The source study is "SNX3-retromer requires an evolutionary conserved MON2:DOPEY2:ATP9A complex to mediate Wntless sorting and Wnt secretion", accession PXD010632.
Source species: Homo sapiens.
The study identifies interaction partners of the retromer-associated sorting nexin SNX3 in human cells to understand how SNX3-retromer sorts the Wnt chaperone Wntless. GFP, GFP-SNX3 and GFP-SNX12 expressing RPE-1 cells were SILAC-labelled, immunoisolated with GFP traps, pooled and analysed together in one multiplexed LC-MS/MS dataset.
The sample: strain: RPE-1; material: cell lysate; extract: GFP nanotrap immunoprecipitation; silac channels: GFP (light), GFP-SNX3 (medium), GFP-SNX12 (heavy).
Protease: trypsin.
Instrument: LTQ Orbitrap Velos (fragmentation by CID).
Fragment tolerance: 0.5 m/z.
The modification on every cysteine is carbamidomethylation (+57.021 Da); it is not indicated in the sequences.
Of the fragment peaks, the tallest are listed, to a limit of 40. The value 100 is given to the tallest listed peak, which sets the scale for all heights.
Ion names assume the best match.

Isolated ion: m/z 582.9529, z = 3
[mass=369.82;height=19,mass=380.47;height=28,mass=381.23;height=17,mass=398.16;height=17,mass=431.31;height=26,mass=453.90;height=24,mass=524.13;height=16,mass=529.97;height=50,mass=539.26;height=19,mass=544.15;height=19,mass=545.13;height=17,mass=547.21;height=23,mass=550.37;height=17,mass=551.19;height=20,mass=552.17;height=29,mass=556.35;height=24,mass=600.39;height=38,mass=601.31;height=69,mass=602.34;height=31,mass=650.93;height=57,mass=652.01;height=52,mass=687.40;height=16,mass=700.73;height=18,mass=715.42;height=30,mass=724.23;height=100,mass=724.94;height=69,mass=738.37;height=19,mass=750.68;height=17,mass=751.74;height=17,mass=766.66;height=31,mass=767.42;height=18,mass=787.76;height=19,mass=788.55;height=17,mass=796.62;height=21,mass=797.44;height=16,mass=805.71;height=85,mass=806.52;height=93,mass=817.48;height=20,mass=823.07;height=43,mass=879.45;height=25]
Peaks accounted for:
| m/z | ion |
|---|---|
| 431.31 | y_3 |
| 544.15 | y_4 |
| 601.31 | y_5 |
| 738.37 | y_6 |
| 369.82 | y_6(2+) |
| 398.16 | y_7(2+) |
| 600.39 | y_10(2+) |
| 650.93 | y_11(2+) |
| 724.23 | y_12(2+) |
| 805.71 | y_13(2+) |
| 823.07 | b_6 |
Best match: K[+8.0142]YFTCDEGHGIFVR[+10.0083]
Estimated confidence: almost certain
Could also be: none in contention
Formula: C66[13C]12H113N15[15N]6O22S; Precursor mass error: +3.1 ppm; Explained intensity: 38%; Cleavages seen: 10 of 13; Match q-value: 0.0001; Protein match: Dynactin subunit 1 (DCTN1, Q14203); Protein positions: 77-90; Observed mass: 1745.837 Da; Residues whose order the peaks leave open: C5-D6, F12-R14